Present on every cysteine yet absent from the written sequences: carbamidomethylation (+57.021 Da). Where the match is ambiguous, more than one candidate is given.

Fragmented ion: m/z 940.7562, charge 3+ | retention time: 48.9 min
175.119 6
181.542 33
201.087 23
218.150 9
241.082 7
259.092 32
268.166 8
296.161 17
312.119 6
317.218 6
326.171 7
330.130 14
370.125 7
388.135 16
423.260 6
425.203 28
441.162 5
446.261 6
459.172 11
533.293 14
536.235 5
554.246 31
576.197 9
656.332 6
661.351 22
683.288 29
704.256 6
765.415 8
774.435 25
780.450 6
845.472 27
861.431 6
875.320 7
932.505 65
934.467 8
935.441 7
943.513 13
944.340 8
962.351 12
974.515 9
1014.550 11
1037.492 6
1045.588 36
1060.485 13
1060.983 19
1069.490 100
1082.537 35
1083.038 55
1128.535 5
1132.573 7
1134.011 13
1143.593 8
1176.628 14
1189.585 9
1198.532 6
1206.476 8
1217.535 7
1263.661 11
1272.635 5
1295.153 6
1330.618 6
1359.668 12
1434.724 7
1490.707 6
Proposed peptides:
  [Gln->pyro-Glu]-QLAEEEPM[Oxidation]DTDQGNSMLSAIQSEVAK - 99%
Modifications: cyclisation to pyroglutamate on the N-terminus and oxidation on M8 | Chemical formula: C115H186N30O48S2 | Calculated monoisotopic mass: 2819.2477 Da | Precursor error: -0.3 ppm | Explained intensity: 67% | Protein's organism: Homo sapiens | Precursor neutral mass: 2819.247 Da | Stretches of unproven order: Q1-A3, P7-Q12, G13-N14, A25-K26
Marked peaks: 201.09 -> int. AE; 218.15 -> y2; 241.08 -> int. EE-H2O; 259.09 -> int. EE; 268.17 -> a3; 296.16 -> b3; 312.12 -> int. AEE-H2O; 317.22 -> y3; 330.13 -> int. AEE; 370.13 -> int. EEE-H2O; 388.14 -> int. EEE; 425.20 -> b4; 446.26 -> y4; 459.17 -> int. AEEE; 533.29 -> y5; 536.24 -> b5-H2O; 554.25 -> b5; 576.20 -> int. PM[Oxidation]DTD; 661.35 -> y6; 683.29 -> b6; 704.26 -> int. PM[Oxidation]DTDQ; 774.44 -> y7; 845.47 -> y8; 932.51 -> y9; 1037.49 -> y20-CH4SO 2+; 1045.59 -> y10; 1060.49 -> y20-H2O 2+; 1060.98 -> y20-NH3 2+; 1069.49 -> y20 2+; 1134.01 -> y21 2+; 1176.63 -> y11; 1198.53 -> y22 2+; 1263.66 -> y12; 1434.72 -> y14

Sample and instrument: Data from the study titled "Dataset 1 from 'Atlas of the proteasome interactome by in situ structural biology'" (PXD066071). In terms of species, the sample is from Homo sapiens. Experimental condition: treatment: in situ SDA crosslinking with UV; fraction: SEC fraction 5. Proteolytic enzyme: trypsin. Mass spectrometer used: Orbitrap Eclipse.